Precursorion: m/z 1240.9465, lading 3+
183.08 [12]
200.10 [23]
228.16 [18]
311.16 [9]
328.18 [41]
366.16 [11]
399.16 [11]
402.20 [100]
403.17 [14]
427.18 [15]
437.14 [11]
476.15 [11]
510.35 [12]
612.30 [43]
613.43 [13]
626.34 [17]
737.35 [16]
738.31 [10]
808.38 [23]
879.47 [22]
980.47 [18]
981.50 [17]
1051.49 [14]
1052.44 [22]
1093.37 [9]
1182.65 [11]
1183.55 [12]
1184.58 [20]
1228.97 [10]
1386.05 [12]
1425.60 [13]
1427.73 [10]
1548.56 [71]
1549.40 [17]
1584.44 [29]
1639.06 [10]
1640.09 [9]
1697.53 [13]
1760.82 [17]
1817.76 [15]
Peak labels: 402.20 y4, 612.30 y6, 1386.05 y24^2+, 1548.56 y27^2+, 1697.53 y30^2+, 200.10 b2, 328.18 b3, 427.18 b4, 626.34 b6, 183.08 b2-17, 311.16 b3-17, 399.16 a4, 1760.82 b15 or y16, 403.17 y4 M+1, 613.43 y6 M+1
First choice: AQQVQAPVELYSDW(+31.99)LTVGHVDEFMSFVPIPGTK
Confidence: 0.30
Lower-ranked matches: another sequence or form (confidence 0.70)

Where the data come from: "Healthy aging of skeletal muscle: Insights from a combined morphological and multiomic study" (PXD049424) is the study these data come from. The sample originates from Homo sapiens. Recorded for this sample: material: skeletal muscle biopsy; clinical group: healthy (no neuromuscular disorder); extract: whole tissue protein lysate, tryptic digest. Peptides were produced with trypsin as the protease. MS/MS on Orbitrap Fusion Lumos, fragmentation by HCD. Fragments were measured at unit resolution, so match them within 0.5 m/z.